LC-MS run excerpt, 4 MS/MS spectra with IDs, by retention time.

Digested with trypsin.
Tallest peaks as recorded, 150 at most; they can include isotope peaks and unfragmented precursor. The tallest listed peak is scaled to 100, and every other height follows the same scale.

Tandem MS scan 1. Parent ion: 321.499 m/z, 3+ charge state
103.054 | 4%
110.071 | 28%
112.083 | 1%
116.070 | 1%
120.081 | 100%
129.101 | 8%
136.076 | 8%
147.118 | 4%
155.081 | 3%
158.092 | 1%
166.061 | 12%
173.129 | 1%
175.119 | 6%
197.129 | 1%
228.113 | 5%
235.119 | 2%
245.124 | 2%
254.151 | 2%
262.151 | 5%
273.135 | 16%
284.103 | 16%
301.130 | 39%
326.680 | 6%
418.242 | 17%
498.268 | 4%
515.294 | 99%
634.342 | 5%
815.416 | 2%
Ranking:
1) FYHPGVSR (high)
Molecular formula: C45H63N13O11 | Neutral mass: 961.475 Da | Order taken from the database: G5-V6
Marked peaks: immonium H (110.071), immonium F (120.081), immonium Y (136.076), internal PG (155.081), y1-NH3+ (158.092), y1+ (175.119), internal HP (235.119), y2-NH3+ (245.124), internal PGV (254.151), y2+ (262.151), internal YH-CO (273.135), internal YH (301.130), y6++ (326.680), y4+ (418.242), y5-NH3+ (498.268), y5+ (515.294), y6-H2O+ (634.342), y7+ (815.416)

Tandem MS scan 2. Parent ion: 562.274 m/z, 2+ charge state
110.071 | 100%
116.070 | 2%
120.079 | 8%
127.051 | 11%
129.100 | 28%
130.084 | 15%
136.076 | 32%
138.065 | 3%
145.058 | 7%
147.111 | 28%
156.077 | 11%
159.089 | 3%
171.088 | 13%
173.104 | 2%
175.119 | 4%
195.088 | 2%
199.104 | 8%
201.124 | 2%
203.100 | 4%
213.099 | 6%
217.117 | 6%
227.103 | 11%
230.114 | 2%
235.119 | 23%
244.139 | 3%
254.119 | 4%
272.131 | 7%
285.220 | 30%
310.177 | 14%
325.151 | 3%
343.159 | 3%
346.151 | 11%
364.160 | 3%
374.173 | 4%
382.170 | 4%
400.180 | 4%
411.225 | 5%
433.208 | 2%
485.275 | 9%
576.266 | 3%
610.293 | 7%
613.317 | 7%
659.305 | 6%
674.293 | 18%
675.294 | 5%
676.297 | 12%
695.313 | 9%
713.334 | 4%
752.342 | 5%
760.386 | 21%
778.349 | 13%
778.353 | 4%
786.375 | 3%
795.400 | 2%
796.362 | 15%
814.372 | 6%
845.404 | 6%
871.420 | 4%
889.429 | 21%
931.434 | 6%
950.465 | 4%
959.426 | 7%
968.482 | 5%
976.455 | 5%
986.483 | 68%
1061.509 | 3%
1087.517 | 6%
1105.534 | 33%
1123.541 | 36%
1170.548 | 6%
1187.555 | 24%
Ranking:
1) HPEFTTTYK (high)
Molecular formula: C52H74N12O16 | Neutral mass: 1122.533 Da | Order taken from the database: none
Marked peaks: immonium H (110.071), immonium F (120.079), y1-NH3+ (130.084), immonium Y (136.076), y1+ (147.111), internal PE (227.103), b2+ (235.119), y2+ (310.177), b3-H2O+ (346.151), b3+ (364.160), internal PEF (374.173), y3+ (411.225), internal PEFTT (576.266), y5+ (613.317), b6-H2O+ (695.313), b6+ (713.334), y6+ (760.386), a7+ (786.375), b7-H2O+ (796.362), b7+ (814.372), y7-H2O+ (871.420), y7+ (889.429), b8-H2O+ (959.426), y8-H2O+ (968.482), y8+ (986.483), prec+ (1123.541)

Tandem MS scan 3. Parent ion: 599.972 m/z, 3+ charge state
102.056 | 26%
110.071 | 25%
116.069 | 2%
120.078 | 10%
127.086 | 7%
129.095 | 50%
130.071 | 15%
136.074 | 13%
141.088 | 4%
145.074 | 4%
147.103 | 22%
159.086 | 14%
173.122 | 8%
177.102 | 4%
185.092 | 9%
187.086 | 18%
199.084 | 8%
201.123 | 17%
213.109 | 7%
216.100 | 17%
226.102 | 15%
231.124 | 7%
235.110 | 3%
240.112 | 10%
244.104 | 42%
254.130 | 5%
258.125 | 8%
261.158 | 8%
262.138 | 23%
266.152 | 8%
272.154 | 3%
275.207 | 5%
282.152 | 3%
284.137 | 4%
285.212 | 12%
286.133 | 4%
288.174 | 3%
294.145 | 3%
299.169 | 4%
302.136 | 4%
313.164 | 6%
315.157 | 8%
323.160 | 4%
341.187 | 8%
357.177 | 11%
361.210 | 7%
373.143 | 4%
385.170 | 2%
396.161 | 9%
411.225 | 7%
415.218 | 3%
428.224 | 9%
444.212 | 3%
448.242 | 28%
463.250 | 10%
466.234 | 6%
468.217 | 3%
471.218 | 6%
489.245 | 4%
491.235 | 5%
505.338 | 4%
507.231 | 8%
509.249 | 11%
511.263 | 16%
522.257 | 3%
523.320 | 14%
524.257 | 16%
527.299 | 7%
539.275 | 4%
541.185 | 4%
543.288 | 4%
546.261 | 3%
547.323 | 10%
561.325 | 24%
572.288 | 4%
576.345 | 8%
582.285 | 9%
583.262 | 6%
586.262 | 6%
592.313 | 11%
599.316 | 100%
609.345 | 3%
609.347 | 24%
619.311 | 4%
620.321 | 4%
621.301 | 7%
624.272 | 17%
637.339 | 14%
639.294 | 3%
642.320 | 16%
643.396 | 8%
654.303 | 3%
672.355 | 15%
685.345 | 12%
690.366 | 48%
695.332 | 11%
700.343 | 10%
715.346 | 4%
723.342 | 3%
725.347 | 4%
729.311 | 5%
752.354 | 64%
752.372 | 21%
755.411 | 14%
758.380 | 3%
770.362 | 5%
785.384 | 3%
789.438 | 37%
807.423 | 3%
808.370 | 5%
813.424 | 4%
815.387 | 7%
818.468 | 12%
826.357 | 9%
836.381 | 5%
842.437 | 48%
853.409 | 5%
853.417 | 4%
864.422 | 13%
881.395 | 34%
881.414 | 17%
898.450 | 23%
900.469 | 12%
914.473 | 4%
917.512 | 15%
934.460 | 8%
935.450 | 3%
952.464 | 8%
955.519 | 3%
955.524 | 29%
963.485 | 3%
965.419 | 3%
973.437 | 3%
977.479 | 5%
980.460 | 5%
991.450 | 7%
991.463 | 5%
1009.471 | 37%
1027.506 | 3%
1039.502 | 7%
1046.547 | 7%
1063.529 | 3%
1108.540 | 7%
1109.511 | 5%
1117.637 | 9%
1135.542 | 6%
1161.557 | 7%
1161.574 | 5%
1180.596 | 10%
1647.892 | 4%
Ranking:
1) KHGSNIDEQVEISVDK (high)
Molecular formula: C75H124N22O29 | Neutral mass: 1796.894 Da | Order taken from the database: K1-N5, D15-K16
Marked peaks: immonium E (102.056), immonium H (110.071), y2+ (262.138), internal SVD (302.136), internal EQV (357.177), y3+ (361.210), internal HGSN (396.161), internal ISVD (415.218), y4+ (448.242), b5-NH3+ (507.231), b5+ (524.257), b10-NH3++ (546.261), y5+ (561.325), y10-H2O++ (572.288), a6+ (609.347), b6+ (637.339), y6-H2O+ (672.355), y6+ (690.366), b7+ (752.372), y7+ (789.438), a8+ (853.417), b8+ (881.414), y8-NH3+ (900.469), y8+ (917.512), b9-H2O+ (991.463), b9+ (1009.471), y9+ (1046.547), b10+ (1108.540), y10+ (1161.557)

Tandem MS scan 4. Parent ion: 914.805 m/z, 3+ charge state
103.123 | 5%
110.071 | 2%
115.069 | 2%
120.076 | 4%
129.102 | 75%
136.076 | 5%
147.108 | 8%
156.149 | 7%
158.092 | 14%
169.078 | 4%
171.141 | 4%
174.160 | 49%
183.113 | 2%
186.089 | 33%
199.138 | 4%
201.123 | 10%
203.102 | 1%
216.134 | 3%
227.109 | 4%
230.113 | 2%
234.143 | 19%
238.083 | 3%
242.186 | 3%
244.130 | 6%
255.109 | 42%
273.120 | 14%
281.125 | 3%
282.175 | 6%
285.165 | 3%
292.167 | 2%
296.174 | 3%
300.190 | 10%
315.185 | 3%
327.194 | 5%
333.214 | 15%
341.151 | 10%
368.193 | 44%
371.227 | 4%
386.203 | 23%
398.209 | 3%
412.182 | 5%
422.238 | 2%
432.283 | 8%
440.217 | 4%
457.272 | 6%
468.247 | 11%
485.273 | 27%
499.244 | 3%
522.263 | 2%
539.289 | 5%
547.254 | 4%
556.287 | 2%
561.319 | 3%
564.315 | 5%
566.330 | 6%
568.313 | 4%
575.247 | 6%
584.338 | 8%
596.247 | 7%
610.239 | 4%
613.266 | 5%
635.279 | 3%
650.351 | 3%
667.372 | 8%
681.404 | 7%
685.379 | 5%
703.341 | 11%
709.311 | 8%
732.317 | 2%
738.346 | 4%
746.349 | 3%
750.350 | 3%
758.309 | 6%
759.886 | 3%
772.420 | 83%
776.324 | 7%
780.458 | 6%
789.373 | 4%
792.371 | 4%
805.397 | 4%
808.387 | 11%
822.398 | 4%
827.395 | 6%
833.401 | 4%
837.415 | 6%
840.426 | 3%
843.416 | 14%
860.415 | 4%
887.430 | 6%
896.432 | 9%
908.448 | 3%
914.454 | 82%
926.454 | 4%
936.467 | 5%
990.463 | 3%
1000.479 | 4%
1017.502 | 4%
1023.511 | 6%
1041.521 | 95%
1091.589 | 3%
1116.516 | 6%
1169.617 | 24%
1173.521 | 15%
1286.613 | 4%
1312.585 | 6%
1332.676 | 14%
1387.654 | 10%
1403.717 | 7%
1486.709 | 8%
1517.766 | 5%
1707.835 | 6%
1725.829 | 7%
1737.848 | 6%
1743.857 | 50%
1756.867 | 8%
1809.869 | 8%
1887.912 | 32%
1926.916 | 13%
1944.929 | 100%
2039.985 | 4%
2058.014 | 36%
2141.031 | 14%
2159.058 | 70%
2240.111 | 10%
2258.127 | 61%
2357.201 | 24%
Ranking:
1) NASLVVTLGGSPENAYKPGDPNEVVSK (high)
Molecular formula: C119H192N32O42 | Neutral mass: 2741.393 Da | Order taken from the database: N1-A2, G10-S11, P12-E13, P18-D20, P21-N22, S26-K27
Marked peaks: y1-H2O+ (129.102), immonium Y (136.076), a2+ (158.092), internal SL-H2O (183.113), b2+ (186.089), internal SL (201.123), y2-H2O+ (216.134), y2+ (234.143), b3-H2O+ (255.109), b3+ (273.120), internal YK (292.167), internal SLV (300.190), y3+ (333.214), b4-H2O+ (368.193), internal ASLV (371.227), b4+ (386.203), internal PENA (412.182), y4+ (432.283), internal PNEV (440.217), b5-NH3+ (468.247), b5+ (485.273), y5+ (561.319), b6-H2O+ (566.330), internal PENAY (575.247), b6+ (584.338), b7-H2O+ (667.372), b7+ (685.379), internal PENAYK (703.341), y7+ (772.420), b8-H2O+ (780.458), y9-H2O+ (926.454), y10-H2O+ (1023.511), y10+ (1041.521), y11+ (1169.617), y12+ (1332.676), y13+ (1403.717), y14+ (1517.766), y16-H2O+ (1725.829), y16+ (1743.857), y18+ (1887.912), y19-H2O+ (1926.916), y19+ (1944.929), y20-H2O+ (2039.985), y20+ (2058.014), y21-H2O+ (2141.031), y21+ (2159.058), y22-H2O+ (2240.111), y22+ (2258.127), y23+ (2357.201)